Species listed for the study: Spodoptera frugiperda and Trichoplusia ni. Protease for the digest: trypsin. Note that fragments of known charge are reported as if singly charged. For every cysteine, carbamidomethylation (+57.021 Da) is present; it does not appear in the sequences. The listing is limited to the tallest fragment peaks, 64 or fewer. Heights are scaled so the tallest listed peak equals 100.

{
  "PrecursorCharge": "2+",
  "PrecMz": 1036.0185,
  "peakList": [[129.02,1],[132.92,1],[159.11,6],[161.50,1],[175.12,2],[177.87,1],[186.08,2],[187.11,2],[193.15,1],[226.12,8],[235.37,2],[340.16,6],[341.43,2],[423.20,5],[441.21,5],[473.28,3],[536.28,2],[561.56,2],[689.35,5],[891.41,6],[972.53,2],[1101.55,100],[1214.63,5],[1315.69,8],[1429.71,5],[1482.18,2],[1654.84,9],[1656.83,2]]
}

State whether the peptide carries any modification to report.
None to report.

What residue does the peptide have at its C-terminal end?
Arginine, symbol R.

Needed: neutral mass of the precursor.
(m/z − 1.00728) × 2 = 2070.022 Da.

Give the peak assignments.
y1	175.12
y4	473.28
y6	689.35
y8	891.41
y10	1101.55
y11	1214.63
y12	1315.69
y13	1429.71
y15	1654.84
b2	187.11
a2	159.11
int(PQ)	226.12
int(PQN)	340.16
int(TPQN)	441.21

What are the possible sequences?
SVETPQNTIPISDTDQAVR
Reliability: 0.99
Alternatives: n/a

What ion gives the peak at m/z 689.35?
At m/z 689.35 the ion is y6, which denotes the last 6 residues (TDQAVR), charge 1+.

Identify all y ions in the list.
y1, y4, y6, y8, y10, y11, y12, y13 and y15.